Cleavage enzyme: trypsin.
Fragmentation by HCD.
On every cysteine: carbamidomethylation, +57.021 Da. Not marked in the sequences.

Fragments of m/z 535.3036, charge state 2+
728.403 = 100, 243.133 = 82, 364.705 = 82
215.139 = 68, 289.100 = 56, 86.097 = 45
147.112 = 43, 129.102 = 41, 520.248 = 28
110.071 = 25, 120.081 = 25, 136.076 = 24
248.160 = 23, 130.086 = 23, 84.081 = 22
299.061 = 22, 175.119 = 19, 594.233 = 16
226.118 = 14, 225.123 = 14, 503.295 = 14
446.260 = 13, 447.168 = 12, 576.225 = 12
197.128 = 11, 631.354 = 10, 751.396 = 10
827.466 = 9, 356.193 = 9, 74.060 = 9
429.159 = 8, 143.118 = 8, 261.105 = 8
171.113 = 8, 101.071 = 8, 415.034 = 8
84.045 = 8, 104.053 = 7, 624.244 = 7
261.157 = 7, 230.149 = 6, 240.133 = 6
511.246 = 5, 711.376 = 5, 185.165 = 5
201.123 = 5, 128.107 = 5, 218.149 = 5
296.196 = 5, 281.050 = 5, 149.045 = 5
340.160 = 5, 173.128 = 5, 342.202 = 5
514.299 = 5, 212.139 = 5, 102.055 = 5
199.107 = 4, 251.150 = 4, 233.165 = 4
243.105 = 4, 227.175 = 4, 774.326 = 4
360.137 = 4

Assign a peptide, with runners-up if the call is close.
ELVPQNLTR, confident

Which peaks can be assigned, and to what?
74.060 [immonium T]; 84.045 [immonium E-H2O]; 86.097 [immonium L/I]; 101.071 [immonium Q]; 102.055 [a1]; 175.119 [y1]; 197.128 [internal VP]; 215.139 [a2]; 225.123 [b2-H2O]; 226.118 [internal PQ]; 243.133 [b2]; 340.160 [internal PQN]; 342.202 [b3]; 356.193 [y6-NH3++]; 364.705 [y6++]; 503.295 [y4]; 631.354 [y5]; 711.376 [y6-NH3]; 728.403 [y6]; 827.466 [y7]

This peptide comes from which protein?
Unconventional myosin-VIIb (Myo7b, Q99MZ6), residues 1956 to 1964.

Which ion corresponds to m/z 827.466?
The peak at m/z 827.466 is the ion y7, which here means the last 7 residues (VPQNLTR), charge 1+.

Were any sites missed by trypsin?
Missed sites: 0.